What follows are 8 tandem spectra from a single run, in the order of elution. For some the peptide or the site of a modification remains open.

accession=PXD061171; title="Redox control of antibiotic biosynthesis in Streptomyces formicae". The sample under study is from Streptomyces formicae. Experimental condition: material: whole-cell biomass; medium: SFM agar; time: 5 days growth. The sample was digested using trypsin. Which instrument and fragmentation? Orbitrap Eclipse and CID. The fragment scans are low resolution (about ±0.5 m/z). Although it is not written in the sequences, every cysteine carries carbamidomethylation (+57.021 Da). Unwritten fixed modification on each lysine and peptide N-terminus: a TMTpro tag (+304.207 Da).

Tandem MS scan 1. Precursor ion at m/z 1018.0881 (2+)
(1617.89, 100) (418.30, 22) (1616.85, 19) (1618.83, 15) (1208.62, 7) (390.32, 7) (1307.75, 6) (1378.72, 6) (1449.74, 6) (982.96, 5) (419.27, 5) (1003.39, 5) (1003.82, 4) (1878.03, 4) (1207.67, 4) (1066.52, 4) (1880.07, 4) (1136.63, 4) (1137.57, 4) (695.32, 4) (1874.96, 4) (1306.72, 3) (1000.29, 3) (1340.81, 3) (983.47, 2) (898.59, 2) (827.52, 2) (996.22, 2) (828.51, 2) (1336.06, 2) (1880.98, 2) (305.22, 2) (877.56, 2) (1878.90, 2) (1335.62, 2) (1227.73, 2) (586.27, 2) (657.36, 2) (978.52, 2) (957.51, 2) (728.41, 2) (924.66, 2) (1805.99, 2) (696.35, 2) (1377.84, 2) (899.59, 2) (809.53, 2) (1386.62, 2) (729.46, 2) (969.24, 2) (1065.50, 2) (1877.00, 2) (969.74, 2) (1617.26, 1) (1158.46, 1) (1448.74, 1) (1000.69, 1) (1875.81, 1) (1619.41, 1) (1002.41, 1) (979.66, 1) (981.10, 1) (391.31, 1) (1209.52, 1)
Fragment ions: 695.32 = y7, 978.52 = y10 +GLI, 1136.63 = y12 +AS, 1207.67 = y13 +A, 1306.72 = y14 +V, 1616.85 = y18, 586.27 = b3 +IPA, 657.36 = b4 +A, 827.52 = b6 +AV, 898.59 = b7 +A, 809.53 = b6-H2O, 1208.62 = b11-H2O, 1378.72 = b13-H2O, 390.32 = a1, 418.30 = b1 or y4, 696.35 = y7+i, 899.59 = b7+i, 979.66 = y10+i, 1209.52 = b11-H2O+i
Top candidate: IPAAAVAASGLIGGYATAR via the M+1 peak
Est. probability: 99%
Chemical formula: C85[13C]7H153N23[15N]2O26
Bond coverage: 8 of 18
Residues the ladder does not order: P2-A3, A8-S9, G10-I12, G13-R19

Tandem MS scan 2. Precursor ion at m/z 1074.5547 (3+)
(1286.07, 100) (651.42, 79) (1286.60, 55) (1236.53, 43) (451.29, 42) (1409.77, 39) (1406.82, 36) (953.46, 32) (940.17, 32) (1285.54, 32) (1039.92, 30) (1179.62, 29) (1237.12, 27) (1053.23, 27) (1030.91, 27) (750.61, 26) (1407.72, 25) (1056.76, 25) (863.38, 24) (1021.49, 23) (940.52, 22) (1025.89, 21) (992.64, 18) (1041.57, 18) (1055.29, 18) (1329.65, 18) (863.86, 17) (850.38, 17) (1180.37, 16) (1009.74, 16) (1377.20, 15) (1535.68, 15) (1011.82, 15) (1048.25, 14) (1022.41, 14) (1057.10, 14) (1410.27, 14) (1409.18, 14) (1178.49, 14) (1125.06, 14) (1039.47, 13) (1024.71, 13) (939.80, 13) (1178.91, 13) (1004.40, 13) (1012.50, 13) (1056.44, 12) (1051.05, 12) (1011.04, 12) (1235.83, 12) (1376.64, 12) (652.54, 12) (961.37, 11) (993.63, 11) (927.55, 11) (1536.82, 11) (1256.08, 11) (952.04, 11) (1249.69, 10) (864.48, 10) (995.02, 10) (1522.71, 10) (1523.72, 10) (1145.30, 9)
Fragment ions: 451.29 = y1 +K, 651.42 = y3 +SL, 750.61 = y4 +V, 992.64 = y6 +EL, 1522.71 = y11, 1178.49 = b8, 1406.82 = b10 +EV, 1535.68 = b11 +E, 850.38 = b12(2+) +Y, 1286.07 = b20(2+), 863.38 = b5 or y5, 1179.62 = y18(2+) or b18(2+), 1236.53 = y19(2+) or b19(2+), 1376.64 = y10-H2O or b22-H2O(2+), 652.54 = y3+i, 993.63 = y6+i, 1407.72 = b10+i, 1523.72 = y11+i, 1536.82 = b11+i
Top candidate: CLTAISDIEVEYQDDDGELVSLK via the M+1 peak
Est. probability: 90%
Chemical formula: C127[13C]14H228N28[15N]4O50S
Bond coverage: 8 of 22
Residues the ladder does not order: C1-I8, E9-V10, Q13-G17, E18-L19, S21-L22

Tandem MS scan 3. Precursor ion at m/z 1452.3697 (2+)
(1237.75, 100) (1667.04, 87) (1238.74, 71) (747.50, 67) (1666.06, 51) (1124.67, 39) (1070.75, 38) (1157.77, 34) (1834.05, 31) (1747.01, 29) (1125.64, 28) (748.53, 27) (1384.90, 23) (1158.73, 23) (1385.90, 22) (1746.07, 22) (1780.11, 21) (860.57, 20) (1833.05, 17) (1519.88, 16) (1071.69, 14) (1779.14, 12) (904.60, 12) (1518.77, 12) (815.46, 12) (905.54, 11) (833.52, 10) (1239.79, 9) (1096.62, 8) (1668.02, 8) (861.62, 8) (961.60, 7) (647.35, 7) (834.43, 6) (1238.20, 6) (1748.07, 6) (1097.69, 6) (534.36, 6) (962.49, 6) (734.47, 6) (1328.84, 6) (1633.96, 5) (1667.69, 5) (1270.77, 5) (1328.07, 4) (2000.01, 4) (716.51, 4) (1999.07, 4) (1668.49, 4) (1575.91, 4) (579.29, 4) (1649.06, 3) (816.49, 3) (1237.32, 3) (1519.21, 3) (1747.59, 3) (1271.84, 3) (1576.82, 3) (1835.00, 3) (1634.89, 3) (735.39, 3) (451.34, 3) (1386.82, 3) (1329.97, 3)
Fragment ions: 451.34 = y1 +K, 579.29 = y2 +Q, 747.50 = y4 +PA, 860.57 = y5 +L, 1070.75 = y7 +PI, 1157.77 = y8 +S, 1270.77 = y9 +I, 1384.90 = y11 +GG, 1666.06 = y14 +PLA, 1779.14 = y15 +L, 534.36 = b3 +TGA, 647.35 = b4 +L, 734.47 = b5 +S, 833.52 = b6 +V, 904.60 = b7 +A, 961.60 = b8 +G, 1124.67 = b9 +Y, 1237.75 = b10 +L, 1518.77 = b13 +PLA, 1575.91 = b14 +G, 1746.07 = b16 +GI, 1833.05 = b17 +S, 1649.06 = y14-NH3, 716.51 = b5-H2O, 815.46 = b6-H2O, 1096.62 = a9, 735.39 = b5+i, 748.53 = y4+i, 834.43 = b6+i, 861.62 = y5+i, 1071.69 = y7+i, 1125.64 = b9+i, 1158.73 = y8+i, 1271.84 = y9+i, 1385.90 = y11+i, 1576.82 = b14+i
Top candidate: TGALSVAGYLPLAGGISPILPAQK via the M+1 peak
Est. probability: 99%
Chemical formula: C122[13C]14H226N28[15N]4O36
Bond coverage: 17 of 23
Residues the ladder does not order: T1-A3, P11-A13, P18-I19, P21-A22

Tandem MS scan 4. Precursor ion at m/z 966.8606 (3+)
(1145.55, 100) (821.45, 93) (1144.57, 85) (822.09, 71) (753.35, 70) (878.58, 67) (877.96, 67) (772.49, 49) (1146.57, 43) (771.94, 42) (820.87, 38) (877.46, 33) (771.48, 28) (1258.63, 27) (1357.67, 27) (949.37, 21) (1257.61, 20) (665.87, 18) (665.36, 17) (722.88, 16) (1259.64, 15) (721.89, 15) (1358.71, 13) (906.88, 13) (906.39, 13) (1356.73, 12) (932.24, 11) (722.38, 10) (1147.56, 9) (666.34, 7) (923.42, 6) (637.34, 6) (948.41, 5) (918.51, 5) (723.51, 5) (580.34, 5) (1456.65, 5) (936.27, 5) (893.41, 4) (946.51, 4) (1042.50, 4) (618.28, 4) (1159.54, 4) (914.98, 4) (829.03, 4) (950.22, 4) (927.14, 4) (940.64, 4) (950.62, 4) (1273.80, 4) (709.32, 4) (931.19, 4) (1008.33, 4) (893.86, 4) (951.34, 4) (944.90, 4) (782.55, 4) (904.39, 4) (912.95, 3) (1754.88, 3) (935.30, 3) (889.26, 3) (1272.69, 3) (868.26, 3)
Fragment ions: 948.41 = y8, 1144.57 = y10 +PV, 1257.61 = y11 +L, 1356.73 = y12 +V, 618.28 = b3 +VLT, 1159.54 = b8, 1272.69 = b9 +I, 665.36 = b10(2+) +G, 721.89 = b11(2+) +L, 771.94 = b12(2+) +V, 821.45 = b13(2+) +V, 877.96 = b14(2+) +L, 918.51 = y17-H2O(2+)
Top candidate: VLTPEEADIGLVVLPVTAEELDDR via the M+1 peak
Est. probability: 90%
Chemical formula: C122[13C]7H214N28[15N]2O44
Bond coverage: 9 of 23
Residues the ladder does not order: V1-T3, P4-D8, P15-V16, T17-R24

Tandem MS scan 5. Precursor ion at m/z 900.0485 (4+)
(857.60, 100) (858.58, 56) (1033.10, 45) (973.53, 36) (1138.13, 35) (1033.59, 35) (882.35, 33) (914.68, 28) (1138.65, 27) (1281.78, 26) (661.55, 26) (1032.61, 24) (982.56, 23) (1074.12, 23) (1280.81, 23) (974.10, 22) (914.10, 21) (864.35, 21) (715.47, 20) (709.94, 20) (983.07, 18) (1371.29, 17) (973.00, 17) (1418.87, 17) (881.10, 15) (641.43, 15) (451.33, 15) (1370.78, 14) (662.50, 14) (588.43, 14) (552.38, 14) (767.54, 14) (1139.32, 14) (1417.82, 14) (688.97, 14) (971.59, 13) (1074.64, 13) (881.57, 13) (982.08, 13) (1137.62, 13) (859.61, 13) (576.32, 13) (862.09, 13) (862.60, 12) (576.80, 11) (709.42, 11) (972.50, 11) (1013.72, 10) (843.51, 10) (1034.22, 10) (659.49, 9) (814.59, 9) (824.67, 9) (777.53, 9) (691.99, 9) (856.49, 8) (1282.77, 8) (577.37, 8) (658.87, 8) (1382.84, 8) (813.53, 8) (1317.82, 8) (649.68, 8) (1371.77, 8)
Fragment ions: 451.33 = y1 +K, 661.55 = y3 +PL, 857.60 = y5 +PV, 1013.72 = y7 +GV, 1074.64 = y31(3+), 982.56 = b19(2+), 1032.61 = b20(2+) +T, 1138.13 = b22(2+) +PL, 1370.78 = b27(2+), 1418.87 = b28(2+) or y11-NH3, 662.50 = y3+i
Top candidate: AIIAGAGGAAHLPGMLASVTPLPVIGVPVPLK via the M+1 peak
Est. probability: 85%
Chemical formula: C155[13C]14H285N37[15N]4O41S
Bond coverage: 8 of 31
Residues the ladder does not order: I2-V19, P21-L22, P23-I25, G26-V27, P28-V29, P30-L31

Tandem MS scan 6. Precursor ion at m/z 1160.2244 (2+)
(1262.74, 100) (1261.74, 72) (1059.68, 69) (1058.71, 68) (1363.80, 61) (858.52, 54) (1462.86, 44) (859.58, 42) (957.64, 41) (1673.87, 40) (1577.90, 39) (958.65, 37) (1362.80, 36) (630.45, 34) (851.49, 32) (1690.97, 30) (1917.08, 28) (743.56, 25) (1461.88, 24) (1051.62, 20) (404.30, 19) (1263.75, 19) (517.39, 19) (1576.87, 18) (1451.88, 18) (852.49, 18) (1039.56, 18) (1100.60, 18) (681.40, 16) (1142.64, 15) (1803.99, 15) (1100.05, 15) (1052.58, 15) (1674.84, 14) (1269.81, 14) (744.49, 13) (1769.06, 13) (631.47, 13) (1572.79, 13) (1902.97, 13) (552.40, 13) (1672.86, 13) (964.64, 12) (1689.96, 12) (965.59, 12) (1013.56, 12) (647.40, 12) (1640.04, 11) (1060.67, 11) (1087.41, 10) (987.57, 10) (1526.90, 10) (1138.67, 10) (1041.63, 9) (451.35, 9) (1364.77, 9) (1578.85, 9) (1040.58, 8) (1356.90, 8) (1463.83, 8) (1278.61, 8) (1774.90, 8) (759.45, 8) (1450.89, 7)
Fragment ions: 451.35 = y1 +K, 552.40 = y2 +T, 681.40 = y3 +E, 851.49 = y5 +GI, 964.64 = y6 +L, 1051.62 = y7 +S, 1261.74 = y9 +PL, 1362.80 = y10 +T, 1461.88 = y11 +V, 1576.87 = y12 +D, 1689.96 = y13 +L, 404.30 = b1 +V, 517.39 = b2 +L, 630.45 = b3 +L, 743.56 = b4 +L, 858.52 = b5 +D, 957.64 = b6 +V, 1058.71 = b7 +T, 1672.86 = y13-NH3, 1041.63 = b7-NH3, 1450.89 = b11-H2O, 631.47 = b3+i, 744.49 = b4+i, 852.49 = y5+i, 1052.58 = y7+i
Top candidate: VLLLDVTPLSLGIETK
Est. probability: 99%
Chemical formula: C95[13C]14H189N19[15N]4O30
Bond coverage: 13 of 15
Residues the ladder does not order: P8-L9, G12-I13

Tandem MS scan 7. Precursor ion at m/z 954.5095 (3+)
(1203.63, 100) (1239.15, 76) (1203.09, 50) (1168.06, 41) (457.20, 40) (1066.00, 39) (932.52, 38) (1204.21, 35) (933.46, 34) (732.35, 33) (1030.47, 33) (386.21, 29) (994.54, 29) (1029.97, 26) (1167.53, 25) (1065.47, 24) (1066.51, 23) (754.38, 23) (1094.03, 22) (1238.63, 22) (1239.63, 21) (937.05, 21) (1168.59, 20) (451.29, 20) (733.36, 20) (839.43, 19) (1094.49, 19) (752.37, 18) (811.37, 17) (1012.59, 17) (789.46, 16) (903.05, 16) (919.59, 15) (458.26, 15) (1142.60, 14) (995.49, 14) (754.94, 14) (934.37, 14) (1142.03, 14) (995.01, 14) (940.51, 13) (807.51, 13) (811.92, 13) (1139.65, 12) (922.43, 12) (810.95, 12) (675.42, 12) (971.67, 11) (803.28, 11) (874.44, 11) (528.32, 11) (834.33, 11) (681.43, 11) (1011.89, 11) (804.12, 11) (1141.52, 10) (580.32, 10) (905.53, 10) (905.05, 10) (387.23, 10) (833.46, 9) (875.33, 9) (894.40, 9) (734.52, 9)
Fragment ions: 386.21 = y3 +PNR, 457.20 = y4 +A, 528.32 = y5 +A, 675.42 = y6 +F, 732.35 = y7 +G, 803.28 = y8 +A, 874.44 = y9 +A, 833.46 = b5, 932.52 = b6 +V, 1142.60 = b8 +PL, 994.54 = b16(2+), 1094.03 = b19(2+) +AAG, 1203.09 = b21(2+) +FA, 1238.63 = b22(2+) +A, 387.23 = y3+i, 458.26 = y4+i, 733.36 = y7+i
Top candidate: DADQVVPLFVLDEGIAAAGFAAPNR via the M+1 peak
Est. probability: 65%
Not ruled out: DADQ[Deamidated]VVPLFVLDEGIAAAGFAAPNR, 35%

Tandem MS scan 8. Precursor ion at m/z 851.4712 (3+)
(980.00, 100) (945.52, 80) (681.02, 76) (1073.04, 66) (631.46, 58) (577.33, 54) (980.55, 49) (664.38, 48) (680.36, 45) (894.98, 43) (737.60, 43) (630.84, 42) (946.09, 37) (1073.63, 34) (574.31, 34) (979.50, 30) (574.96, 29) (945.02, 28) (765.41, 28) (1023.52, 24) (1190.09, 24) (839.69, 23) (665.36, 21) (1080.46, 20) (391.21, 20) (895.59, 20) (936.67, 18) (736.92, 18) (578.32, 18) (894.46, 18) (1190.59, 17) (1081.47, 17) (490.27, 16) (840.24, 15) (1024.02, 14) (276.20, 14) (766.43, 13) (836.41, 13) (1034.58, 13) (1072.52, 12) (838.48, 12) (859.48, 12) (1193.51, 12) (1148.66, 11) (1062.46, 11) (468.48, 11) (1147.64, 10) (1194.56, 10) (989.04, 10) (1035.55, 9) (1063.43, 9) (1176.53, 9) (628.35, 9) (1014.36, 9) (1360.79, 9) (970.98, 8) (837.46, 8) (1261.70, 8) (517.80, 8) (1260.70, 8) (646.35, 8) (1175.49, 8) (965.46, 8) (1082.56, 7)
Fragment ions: 276.20 = y2 +TR, 391.21 = y3 +D, 490.27 = y4 +V, 577.33 = y5 +S, 664.38 = y6 +S, 765.41 = y7 +T, 836.41 = y8 +A, 965.46 = y9 +E, 1080.46 = y10 +D, 1193.51 = y11 +L, 838.48 = b5, 468.48 = b6(2+) +P, 1034.58 = b7 +V, 1147.64 = b8 +I, 1260.70 = b9 +L, 680.36 = b10(2+) +V, 736.92 = b11(2+) +L, 859.48 = b13(2+) +DE, 894.98 = b14(2+) +A, 945.52 = b15(2+) +T, 989.04 = b16(2+) +S, 646.35 = y6-H2O, 1062.46 = y10-H2O, 1175.49 = y11-H2O, 1176.53 = y11-NH3, 979.50 = b16-H2O(2+), 578.32 = y5+i, 665.36 = y6+i, 766.43 = y7+i, 837.46 = y8+i, 1035.55 = b7+i, 1081.47 = y10+i, 1194.56 = y11+i
Top candidate: AFLSDPVILVLDEATSSVDTR
Est. probability: 90%
Chemical formula: C107[13C]7H187N25[15N]2O38
Bond coverage: 15 of 20
Residues the ladder does not order: A1-D5, T20-R21